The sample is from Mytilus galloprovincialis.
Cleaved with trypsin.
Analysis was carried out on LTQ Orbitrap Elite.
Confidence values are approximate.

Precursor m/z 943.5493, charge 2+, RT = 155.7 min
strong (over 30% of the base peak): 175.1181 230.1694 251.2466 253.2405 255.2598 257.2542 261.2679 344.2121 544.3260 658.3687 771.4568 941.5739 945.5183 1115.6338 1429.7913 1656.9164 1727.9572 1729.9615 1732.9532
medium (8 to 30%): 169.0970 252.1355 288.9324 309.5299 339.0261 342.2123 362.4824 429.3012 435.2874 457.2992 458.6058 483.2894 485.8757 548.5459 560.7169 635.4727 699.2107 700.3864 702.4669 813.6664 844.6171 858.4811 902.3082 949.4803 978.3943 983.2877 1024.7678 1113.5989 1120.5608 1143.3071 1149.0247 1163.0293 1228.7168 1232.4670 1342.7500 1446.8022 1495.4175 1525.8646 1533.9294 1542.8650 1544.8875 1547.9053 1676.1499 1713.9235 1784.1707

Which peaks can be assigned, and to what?
- y14, 1429.7913
- y9, 941.5739
- b4, 658.3687
- b1, 344.2121
- y11, 1115.6338
- b7, 945.5183
- y1, 175.1181
- tag ion, 230.1694
- b3, 544.3260
- b5, 771.4568
- b6, 858.4811
- y13, 1342.7500
- a2, 429.3012
- y15, 1542.8650
- y12, 1228.7168
- y15-NH3, 1525.8646
- b2, 457.2992
- b9, 1113.5989
- y3-NH3, 342.2123

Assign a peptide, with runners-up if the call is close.
(+229.16)-NLSNLSSPAITSIALR
Conf.: 0.99